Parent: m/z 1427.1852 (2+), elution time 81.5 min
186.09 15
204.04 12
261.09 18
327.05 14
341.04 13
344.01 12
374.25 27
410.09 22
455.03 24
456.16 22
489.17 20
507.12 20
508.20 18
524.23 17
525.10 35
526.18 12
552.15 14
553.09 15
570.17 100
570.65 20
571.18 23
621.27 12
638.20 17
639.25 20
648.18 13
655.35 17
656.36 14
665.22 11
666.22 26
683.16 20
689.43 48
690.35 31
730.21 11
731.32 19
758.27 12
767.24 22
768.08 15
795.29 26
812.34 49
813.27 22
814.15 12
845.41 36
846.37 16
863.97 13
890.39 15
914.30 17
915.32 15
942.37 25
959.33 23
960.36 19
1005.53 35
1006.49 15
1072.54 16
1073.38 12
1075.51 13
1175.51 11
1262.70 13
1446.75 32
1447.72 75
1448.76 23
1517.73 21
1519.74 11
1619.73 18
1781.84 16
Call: [+57.0215]-GPDQDIEFIYTAPSSAVC[+57.0215]GVSLDIGGK
Confidence in the match: 0.70
Other possibilities: nothing close
Precursor neutral mass: 2852.356 Da
Peak annotations:
b5 570.17
b7 812.34
y7 689.43
y9 845.41
y10 1005.53
y15 1446.75
y4 374.25
b7-NH3 795.29
b6-NH3 666.22
b8-NH3 942.37
b4 455.03
b8 959.33
b7 isotope 813.27
y16 1517.73
y5 489.17
b6 683.16
y3 261.09
a6 655.35
y18 1781.84
y9 isotope 846.37
b9 1072.54
b5-NH3 553.09
y2-H2O 186.09
y10 isotope 1006.49
b5-H2O 552.15
b3 327.05
y13 1262.70
b9 isotope 1073.38
y2 204.04
y12 1175.51
b6-H2O 665.22

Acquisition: Digestion of the proteins employed trypsin. Which fragmentation method? HCD. The fragment scans are low resolution (about ±0.5 m/z).